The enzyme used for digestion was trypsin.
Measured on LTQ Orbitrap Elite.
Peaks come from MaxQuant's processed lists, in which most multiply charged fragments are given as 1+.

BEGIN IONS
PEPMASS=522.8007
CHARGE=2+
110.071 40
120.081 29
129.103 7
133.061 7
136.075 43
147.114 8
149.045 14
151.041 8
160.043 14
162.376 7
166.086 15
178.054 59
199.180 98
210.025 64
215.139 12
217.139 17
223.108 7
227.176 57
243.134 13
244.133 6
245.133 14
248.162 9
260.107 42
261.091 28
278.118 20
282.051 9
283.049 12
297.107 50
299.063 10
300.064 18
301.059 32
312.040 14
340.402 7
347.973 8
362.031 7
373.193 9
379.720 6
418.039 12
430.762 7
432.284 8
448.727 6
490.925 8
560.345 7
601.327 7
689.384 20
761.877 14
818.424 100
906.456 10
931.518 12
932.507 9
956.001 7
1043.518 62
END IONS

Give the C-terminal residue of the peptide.
Lysine (K)

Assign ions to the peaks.
818.424 [y(7)] | 199.180 [a(2)] | 227.176 [b(2)] | 689.384 [y(6)] | 931.518 [y(8)] | 248.162 [y(2)] | 147.114 [y(1)] | 432.284 [y(4)] | 560.345 [y(5)] | 129.103 [y(1)-H2O]

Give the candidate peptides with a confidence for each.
{"LLEEQALTK": "99%"}

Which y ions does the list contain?
y1, y2, y4, y5, y6, y7 and y8.

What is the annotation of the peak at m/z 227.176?
m/z 227.176 is labelled b(2), which refers to the first 2 residues (LL), charge 1+.

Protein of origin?
Protein FAM98B (FAM98B, Q52LJ0), residues 29 to 37.

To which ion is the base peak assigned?
m/z 818.424: y(7), the last 7 residues (EEQALTK), charge 1+.